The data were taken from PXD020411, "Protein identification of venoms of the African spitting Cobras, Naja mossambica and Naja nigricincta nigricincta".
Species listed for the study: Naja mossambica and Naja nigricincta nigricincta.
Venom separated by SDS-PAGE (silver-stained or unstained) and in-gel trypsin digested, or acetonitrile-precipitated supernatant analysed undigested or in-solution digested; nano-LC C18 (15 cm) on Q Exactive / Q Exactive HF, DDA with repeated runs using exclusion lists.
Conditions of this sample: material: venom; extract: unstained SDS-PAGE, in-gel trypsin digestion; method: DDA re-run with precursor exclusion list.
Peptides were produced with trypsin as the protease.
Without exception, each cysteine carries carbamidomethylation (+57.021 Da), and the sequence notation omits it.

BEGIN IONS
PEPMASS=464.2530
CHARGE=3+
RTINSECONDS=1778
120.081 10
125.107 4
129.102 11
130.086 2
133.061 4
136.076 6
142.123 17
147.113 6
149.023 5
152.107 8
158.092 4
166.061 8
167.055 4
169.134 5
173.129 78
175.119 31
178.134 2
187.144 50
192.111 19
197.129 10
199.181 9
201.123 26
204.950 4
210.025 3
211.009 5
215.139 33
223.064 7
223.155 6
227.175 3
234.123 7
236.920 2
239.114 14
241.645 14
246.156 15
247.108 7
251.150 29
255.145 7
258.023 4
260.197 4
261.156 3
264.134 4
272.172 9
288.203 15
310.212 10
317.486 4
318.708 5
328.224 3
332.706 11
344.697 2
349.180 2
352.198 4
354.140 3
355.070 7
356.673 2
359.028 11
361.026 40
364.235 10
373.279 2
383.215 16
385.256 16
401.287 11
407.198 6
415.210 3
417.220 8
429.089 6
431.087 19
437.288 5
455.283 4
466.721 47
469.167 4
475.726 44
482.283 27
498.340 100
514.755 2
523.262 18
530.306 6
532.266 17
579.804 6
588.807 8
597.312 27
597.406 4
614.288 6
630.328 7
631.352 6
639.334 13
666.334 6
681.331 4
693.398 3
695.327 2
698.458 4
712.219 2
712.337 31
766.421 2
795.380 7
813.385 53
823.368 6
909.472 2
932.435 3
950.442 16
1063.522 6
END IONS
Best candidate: LTILHTN[+0.9840]DVHAR [0.99]
Modified residues: deamidation on N7; Calculated monoisotopic mass: 1389.7365 Da; Mass error: +0.5 ppm; Share of listed intensity explained: 52%; Bonds covered: 11 of 11; Measured neutral mass: 1389.737 Da; Order taken from the database: none
Peak assignments: 813.39 -> y7; 187.14 -> a2; 466.72 -> y8-18^2; 475.73 -> y8^2; 215.14 -> b2; 712.34 -> y6; 175.12 -> y1; 251.15 -> internal LH; 482.28 -> y4; 597.31 -> y5; 192.11 -> y3^2; 523.26 -> y9-18^2; 532.27 -> y9^2; 383.22 -> y3; 950.44 -> y8; 246.16 -> y2; 241.65 -> y4^2; 239.11 -> internal HT; 639.33 -> y11^2; 310.21 -> b3-18; 364.24 -> internal ILH; 197.13 -> b2-18; 199.18 -> internal IL-28; 588.81 -> y10^2; 795.38 -> y7-18; 630.33 -> y11-18^2; 407.20 -> y7^2; 223.16 -> internal LH-28; 1063.52 -> y9; 579.80 -> y10-18^2; 469.17 -> internal HTN[+0.9840]D; 352.20 -> internal LHT; 158.09 -> y1-17; 932.44 -> y8-18; 328.22 -> b3; 227.18 -> internal IL; 354.14 -> internal HTN[+0.9840]; 356.67 -> y6^2; 909.47 -> b8